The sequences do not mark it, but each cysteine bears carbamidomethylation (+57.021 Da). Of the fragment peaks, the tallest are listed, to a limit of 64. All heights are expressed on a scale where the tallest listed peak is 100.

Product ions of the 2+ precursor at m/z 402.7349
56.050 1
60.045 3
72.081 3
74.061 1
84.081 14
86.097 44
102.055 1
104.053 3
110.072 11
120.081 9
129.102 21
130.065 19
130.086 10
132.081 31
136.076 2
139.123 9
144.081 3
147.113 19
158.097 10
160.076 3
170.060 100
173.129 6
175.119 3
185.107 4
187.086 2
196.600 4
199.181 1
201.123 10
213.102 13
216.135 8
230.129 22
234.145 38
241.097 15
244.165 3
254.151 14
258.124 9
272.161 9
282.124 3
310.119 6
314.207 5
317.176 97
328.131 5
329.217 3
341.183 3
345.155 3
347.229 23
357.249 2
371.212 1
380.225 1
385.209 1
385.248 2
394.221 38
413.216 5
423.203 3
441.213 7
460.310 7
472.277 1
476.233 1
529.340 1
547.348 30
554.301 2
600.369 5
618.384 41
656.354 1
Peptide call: WASILSK
Confidence: 99%
Close rivals: none in contention
Formula: C38H61N9O10
Monoisotopic mass: 803.4541 Da
Share of listed intensity explained: 47%
Bonds covered: 6 of 6
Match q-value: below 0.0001
Stretches of unproven order: none
Explained peaks:
- 60.045: imm. S
- 84.081: imm. K-NH3
- 86.097: imm. L/I
- 129.102: y(1)-H2O
- 130.086: y(1)-NH3
- 147.113: y(1)
- 216.135: y(2)-H2O
- 230.129: a(2)
- 234.145: y(2)
- 254.151: int(ASI-H2O)
- 258.124: b(2)
- 272.161: int(ASI)
- 314.207: int(SIL)
- 329.217: y(3)-H2O
- 345.155: b(3)
- 347.229: y(3)
- 385.248: int(ASIL)
- 394.221: p-NH3^2
- 460.310: y(4)
- 529.340: y(5)-H2O
- 547.348: y(5)
- 600.369: y(6)-H2O
- 618.384: y(6)

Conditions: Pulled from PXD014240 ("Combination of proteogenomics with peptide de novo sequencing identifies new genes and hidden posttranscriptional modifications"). The sample was prepared from Sordaria macrospora. Sample details: strain: R19027 (wild type); genotype: wild type; genome: PRJNA391581; material: mycelium; time: 7 days; medium: BMM liquid medium; method: trypsin digestion, pH 8. The digesting enzyme was trypsin.